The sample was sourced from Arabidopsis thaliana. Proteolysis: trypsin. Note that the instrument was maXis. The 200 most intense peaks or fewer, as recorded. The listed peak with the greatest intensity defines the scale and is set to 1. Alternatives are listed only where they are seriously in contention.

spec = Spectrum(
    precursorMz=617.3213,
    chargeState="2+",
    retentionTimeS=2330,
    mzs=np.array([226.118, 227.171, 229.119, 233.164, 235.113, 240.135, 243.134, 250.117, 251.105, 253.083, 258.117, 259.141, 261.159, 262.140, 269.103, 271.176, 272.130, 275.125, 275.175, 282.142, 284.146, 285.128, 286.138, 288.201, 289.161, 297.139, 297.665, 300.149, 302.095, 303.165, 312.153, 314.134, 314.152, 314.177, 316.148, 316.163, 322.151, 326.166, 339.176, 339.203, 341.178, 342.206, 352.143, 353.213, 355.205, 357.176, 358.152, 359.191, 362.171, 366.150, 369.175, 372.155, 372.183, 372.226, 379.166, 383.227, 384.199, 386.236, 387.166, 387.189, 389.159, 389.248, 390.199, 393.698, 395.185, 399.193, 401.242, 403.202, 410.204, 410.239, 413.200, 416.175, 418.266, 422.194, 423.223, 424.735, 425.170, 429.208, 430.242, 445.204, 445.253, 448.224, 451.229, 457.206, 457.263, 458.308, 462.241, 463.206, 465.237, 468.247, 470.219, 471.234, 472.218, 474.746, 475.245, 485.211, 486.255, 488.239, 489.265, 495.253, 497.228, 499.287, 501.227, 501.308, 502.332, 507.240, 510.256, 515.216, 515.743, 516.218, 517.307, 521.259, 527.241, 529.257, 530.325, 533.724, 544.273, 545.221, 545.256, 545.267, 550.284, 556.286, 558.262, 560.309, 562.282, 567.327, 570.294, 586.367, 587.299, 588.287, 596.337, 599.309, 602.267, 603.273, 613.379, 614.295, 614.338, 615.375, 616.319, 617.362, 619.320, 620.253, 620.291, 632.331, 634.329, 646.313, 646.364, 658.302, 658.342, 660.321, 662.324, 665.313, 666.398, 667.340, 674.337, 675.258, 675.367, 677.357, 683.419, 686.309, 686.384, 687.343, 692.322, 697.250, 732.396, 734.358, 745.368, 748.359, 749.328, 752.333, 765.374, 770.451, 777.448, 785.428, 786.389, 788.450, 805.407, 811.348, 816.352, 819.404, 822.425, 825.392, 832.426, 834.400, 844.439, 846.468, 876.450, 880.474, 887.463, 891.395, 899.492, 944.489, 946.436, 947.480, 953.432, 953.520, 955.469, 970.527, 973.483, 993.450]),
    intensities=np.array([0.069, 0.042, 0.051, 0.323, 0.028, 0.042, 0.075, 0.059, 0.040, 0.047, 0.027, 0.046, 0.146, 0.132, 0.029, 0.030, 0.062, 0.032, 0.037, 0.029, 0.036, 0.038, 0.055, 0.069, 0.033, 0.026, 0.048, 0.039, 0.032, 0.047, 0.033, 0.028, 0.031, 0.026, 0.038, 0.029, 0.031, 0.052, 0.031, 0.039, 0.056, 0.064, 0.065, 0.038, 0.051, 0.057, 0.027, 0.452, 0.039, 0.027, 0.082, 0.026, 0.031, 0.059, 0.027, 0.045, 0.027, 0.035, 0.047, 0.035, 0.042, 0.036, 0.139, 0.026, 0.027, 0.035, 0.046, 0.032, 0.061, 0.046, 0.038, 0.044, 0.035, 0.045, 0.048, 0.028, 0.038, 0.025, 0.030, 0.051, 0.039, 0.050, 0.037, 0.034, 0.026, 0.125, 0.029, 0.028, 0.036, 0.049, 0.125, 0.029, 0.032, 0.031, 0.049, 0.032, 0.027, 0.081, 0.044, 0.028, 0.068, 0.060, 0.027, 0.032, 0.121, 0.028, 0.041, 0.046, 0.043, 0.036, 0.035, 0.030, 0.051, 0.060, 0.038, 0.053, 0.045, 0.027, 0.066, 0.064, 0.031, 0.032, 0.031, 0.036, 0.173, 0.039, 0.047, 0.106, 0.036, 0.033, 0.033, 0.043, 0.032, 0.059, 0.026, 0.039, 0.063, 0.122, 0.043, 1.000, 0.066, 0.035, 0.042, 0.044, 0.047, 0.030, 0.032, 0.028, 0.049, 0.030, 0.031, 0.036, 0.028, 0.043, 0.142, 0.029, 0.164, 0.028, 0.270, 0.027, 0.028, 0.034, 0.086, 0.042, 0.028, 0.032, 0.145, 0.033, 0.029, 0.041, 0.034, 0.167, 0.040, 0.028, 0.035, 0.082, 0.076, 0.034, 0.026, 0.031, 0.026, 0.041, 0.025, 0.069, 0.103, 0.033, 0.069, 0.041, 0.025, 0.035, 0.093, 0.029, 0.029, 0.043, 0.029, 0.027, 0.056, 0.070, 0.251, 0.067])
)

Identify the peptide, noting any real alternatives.
1) FIEVASVEPDK (0.99)

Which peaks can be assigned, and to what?
359.191 = y3 | 233.164 = a2 | 973.483 = y9 | 261.159 = b2 | 745.368 = y7 | 674.337 = y6 | 390.199 = b3 | 262.140 = y2 | 470.219 = y4-H2O | 844.439 = y8 | 488.239 = y4 | 955.469 = y9-H2O | 341.178 = y3-H2O | 489.265 = b4 | 316.148 = internal SVE | 413.200 = internal SVEP | 560.309 = b5 | 587.299 = y5 | 387.189 = internal EVAS
Further peaks fit a co-eluting peptide: YKEAAELAAESPQGILR/3 at m/z 615.99, with 288.201 = y2 | 458.308 = y4 | 586.367 = y5 | 683.419 = y6 | 692.322 = b6 | 770.451 = y7 | 805.407 = b7 | 899.492 = y8 | 947.480 = b9 | 970.527 = y9